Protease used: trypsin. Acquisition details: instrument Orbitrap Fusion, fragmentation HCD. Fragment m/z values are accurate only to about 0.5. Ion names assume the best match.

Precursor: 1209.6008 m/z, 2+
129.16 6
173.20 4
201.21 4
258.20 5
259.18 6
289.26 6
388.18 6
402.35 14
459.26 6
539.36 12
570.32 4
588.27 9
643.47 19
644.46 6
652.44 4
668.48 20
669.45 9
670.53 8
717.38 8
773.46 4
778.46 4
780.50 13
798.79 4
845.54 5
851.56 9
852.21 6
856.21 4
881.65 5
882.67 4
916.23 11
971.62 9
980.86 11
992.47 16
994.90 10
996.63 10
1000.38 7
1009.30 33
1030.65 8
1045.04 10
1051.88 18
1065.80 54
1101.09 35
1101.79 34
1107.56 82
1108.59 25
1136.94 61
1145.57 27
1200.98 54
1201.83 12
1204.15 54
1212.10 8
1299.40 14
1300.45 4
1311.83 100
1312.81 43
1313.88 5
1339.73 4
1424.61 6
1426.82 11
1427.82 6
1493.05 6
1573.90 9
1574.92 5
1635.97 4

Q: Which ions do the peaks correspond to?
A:
289.26  y_3 +AAK
402.35  y_4 +L
539.36  y_5 +H
652.44  y_6 +L
971.62  y_8 +RY
1311.83  y_11 +PNE
1426.82  y_12 +D
1573.90  y_13 +F
851.56  y_14^2 +K
916.23  y_15^2 +E
980.86  y_16^2 +E
1045.04  y_17^2 +E
459.26  b_4
588.27  b_5 +E
717.38  b_6 +E
845.54  b_7 +K
992.47  b_8 +F
1107.56  b_9 +D
1009.30  b_16^2
1065.80  b_17^2 +L
1101.09  b_18^2 +A
1136.94  b_19^2 +A
129.16  y_1-H2O
778.46  y_13-H2O^2
570.32  b_5-H2O
173.20  a_2
1200.98  precursor-H2O^2
1108.59  b_9 13C
1312.81  y_11 13C
1427.82  y_12 13C
1574.92  y_13 13C

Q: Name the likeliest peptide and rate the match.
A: SLEEEEKFDPNERYLHLAAK
Confidence in the match: high
Next best: none in contention